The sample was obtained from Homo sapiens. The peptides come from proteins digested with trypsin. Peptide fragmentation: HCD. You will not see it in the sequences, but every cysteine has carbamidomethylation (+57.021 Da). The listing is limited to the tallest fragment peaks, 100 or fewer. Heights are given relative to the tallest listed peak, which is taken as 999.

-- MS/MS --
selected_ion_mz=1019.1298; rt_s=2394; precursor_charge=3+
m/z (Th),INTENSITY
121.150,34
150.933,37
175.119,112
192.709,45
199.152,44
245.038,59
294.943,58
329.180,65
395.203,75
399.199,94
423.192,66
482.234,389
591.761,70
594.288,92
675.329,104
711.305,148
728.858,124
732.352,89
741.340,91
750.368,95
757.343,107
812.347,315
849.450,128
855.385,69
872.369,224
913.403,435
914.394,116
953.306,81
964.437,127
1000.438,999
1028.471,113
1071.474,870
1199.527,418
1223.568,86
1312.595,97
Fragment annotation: 175.119 y1; 329.180 internal SLQ; 395.203 y3; 482.234 y4; 591.761 y11-NH3 2+; 711.305 y6; 741.340 b14 2+; 750.368 b7; 812.347 y7; 849.450 b8; 913.403 y8; 1000.438 y9; 1071.474 y10; 1199.527 y11; 1223.568 b12; 1312.595 y12
Suggested sequence: EALDIHAVDGTTEESSSLQASTTNDSGYR picked at isotope +1 (probable, 90%)
Theoretical neutral mass: 3053.3698 Da; Explained intensity: 72%; Backbone bonds with an ion: 14 of 28; From protein: MAX gene-associated protein (MGA, Q8IWI9); Protein's organism: Homo sapiens